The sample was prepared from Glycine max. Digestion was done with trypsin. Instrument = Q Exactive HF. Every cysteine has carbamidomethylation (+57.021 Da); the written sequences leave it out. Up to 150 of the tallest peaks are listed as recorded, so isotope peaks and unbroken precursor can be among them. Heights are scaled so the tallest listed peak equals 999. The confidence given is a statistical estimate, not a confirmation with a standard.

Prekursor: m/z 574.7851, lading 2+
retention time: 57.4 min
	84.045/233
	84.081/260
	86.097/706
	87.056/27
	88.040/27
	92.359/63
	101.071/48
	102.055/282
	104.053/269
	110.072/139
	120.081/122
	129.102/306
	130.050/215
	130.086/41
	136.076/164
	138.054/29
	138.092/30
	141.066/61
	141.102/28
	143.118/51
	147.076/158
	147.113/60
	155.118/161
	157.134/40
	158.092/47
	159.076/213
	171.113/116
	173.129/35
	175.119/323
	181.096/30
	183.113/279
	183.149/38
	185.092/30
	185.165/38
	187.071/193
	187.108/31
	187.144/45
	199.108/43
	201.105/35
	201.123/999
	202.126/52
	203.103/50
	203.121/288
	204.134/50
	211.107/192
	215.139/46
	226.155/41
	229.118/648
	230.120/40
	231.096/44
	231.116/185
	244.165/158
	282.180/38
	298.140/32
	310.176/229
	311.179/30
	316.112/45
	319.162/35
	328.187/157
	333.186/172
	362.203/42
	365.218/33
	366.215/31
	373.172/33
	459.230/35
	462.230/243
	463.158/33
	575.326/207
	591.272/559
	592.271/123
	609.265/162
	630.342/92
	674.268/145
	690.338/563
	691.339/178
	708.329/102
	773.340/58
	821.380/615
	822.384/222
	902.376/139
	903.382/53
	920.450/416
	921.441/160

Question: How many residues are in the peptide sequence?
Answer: Residues: 10.

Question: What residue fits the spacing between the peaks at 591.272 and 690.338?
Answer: A difference of 99.066 is observed; it matches valine (V), residue mass 99.068.

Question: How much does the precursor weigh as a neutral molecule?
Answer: 1147.556 Da; that is (m/z − 1.00728) times 2.

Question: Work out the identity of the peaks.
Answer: y1+ 175.119; y3+ 333.186; y4+ 462.230; y5+ 591.272; y6+ 690.338; y7+ 821.380; y8+ 920.450; b2+ 229.118; b3+ 328.187; b4+ 459.230; y1-NH3+ 158.092; b2-H2O+ 211.107; b3-H2O+ 310.176; a1+ 102.055; a2+ 201.123; internal-SA-H2O 141.066; internal-SA 159.076; internal-VM-CO 203.121; internal-VM 231.116; E-H2O immonium 84.045; M immonium 104.053; a2+ isotope 202.126; b2+ isotope 230.120; b3-H2O+ isotope 311.179; y5+ isotope 592.271; y6+ isotope 691.339; y7+ isotope 822.384

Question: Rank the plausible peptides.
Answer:
1) EVVMVEESAR (almost certain, 99%)

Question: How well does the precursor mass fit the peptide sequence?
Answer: The expected m/z is 574.7844, making the error +1.2 ppm.

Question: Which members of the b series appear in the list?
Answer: b2, b3 and b4.

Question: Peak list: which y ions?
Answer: y1, y3, y4, y5, y6, y7 and y8.